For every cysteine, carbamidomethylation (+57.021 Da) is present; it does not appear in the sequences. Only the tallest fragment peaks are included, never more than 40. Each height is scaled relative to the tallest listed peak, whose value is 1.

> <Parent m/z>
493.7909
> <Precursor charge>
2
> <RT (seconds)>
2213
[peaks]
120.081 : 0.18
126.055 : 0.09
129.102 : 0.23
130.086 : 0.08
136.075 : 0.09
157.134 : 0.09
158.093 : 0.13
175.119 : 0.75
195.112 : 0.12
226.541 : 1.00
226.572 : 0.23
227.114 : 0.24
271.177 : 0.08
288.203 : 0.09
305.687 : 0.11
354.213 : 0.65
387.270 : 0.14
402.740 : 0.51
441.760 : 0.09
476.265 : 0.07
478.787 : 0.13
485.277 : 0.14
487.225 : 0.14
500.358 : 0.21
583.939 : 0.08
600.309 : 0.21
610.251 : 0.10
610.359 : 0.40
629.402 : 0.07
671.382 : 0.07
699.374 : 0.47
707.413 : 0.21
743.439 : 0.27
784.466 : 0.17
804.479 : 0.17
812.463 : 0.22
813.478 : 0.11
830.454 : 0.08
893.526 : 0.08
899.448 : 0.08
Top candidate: SRNELVIR
Estimated probability: 99%
PTMs: none; Formula: C41H75N15O13; Monoisotopic mass: 985.5669 Da; Cleavages seen: 6 of 7; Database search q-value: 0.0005; Observed mass: 985.567 Da
Peak identities:
ion	m/z
y1-17	158.09
y1	175.12
b2-17	227.11
y2-17	271.18
y2	288.20
y3	387.27
y7-17^2	441.76
parent-17^2	485.28
b4	487.23
y4	500.36
b5	600.31
y5	629.40
a6	671.38
b6	699.37
y6	743.44
a7	784.47
b7	812.46

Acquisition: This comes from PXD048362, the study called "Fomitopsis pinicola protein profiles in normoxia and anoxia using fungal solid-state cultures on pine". In terms of species, the sample is from Fomitopsis pinicola. Digested with trypsin. The instrument was Orbitrap Exploris 480.